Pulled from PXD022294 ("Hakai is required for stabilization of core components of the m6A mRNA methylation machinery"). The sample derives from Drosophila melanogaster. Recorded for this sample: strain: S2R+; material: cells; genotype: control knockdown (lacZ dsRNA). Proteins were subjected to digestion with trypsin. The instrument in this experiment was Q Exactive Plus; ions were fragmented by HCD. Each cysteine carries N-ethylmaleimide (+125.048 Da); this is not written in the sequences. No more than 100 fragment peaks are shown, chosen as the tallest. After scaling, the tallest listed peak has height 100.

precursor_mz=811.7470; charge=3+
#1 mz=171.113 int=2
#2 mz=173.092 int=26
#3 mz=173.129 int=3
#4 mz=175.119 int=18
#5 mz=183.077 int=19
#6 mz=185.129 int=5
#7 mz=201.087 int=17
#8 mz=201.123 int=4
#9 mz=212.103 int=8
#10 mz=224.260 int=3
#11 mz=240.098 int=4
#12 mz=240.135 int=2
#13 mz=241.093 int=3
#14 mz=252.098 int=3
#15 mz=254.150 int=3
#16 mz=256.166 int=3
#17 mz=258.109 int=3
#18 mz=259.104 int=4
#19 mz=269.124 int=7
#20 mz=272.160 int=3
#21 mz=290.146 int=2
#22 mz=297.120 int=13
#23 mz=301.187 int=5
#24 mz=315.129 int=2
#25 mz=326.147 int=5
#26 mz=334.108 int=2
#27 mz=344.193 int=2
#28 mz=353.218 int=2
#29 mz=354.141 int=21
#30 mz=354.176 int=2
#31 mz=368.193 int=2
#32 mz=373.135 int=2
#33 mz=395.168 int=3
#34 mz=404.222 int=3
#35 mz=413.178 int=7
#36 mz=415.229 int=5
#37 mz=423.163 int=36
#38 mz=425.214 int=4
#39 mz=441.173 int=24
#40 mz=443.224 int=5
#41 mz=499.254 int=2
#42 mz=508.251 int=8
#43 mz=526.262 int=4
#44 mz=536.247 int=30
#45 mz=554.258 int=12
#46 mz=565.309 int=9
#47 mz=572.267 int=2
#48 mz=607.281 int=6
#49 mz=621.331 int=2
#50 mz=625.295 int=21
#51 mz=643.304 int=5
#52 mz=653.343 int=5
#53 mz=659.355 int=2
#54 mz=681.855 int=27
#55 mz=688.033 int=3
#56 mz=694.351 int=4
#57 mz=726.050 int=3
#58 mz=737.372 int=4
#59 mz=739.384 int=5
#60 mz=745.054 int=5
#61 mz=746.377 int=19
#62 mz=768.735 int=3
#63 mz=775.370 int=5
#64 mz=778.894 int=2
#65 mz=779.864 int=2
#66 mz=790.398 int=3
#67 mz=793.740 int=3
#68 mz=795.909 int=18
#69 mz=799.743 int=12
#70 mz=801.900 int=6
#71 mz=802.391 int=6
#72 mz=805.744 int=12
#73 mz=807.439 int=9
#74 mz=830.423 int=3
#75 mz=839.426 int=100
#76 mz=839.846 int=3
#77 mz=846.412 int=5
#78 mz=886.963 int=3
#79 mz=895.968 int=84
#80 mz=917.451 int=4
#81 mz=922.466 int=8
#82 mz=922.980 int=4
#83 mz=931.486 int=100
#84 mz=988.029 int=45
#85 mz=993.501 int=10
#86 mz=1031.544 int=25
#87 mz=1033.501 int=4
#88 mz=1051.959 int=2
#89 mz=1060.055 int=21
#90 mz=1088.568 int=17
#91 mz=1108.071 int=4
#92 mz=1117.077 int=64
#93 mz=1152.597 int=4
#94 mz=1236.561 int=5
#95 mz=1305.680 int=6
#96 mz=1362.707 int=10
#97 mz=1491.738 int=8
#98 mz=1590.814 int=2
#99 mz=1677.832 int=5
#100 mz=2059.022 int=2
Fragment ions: 175.119 is y1 +R | 290.146 is y2 +D | 565.309 is y4 +FK | 694.351 is y5 +E | 807.439 is y6 +I | 404.222 is y6++ | 922.466 is y7 +D | 993.501 is y8 +A | 1305.680 is y11 +PSK | 653.343 is y11++ | 1362.707 is y12 +G | 681.855 is y12++ | 1491.738 is y13 +E | 746.377 is y13++ | 1590.814 is y14 +V | 795.909 is y14++ | 1677.832 is y15 +S | 839.426 is y15++ | 895.968 is y16++ +I | 931.486 is y17++ +A | 988.029 is y18++ +L | 1031.544 is y19++ +S | 1060.055 is y20++ +G | 1088.568 is y21++ +G | 726.050 is y21+++ | 1117.077 is y22++ +G | 745.054 is y22+++ | 1152.597 is y23++ +A | 768.735 is y23+++ | 201.087 is b2 +EA | 258.109 is b3 +G | 315.129 is b4 +G | 572.267 is b7 +GSL | 643.304 is b8 +A | 737.372 is y13-H2O++ | 830.423 is y15-H2O++ | 886.963 is y16-H2O++ | 922.980 is y17-NH3++ | 1108.071 is y22-H2O++ | 183.077 is b2-H2O | 240.098 is b3-H2O | 297.120 is b4-H2O | 354.141 is b5-H2O | 441.173 is b6-H2O | 554.258 is b7-H2O | 625.295 is b8-H2O | 173.092 is a2 | 805.744 is p-H2O+++ | 173.129 is int(SL-CO) | 185.129 is int(LA) | 201.123 is int(SL) | 254.150 is int(SLA-H2O) | 259.104 is int(GGGS) | 272.160 is int(SLA) | 499.254 is int(PSKAD)
Likeliest peptide: EAGGGSLAISVEGPSKADIEFKDR (99%)
Modified residues: none
Molecular formula: C104H169N29O38
Theoretical neutral mass: 2432.2183 Da
Intensity explained: 78%
Bonds covered: 20 of 23
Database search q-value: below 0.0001
Observed mass: 2432.219 Da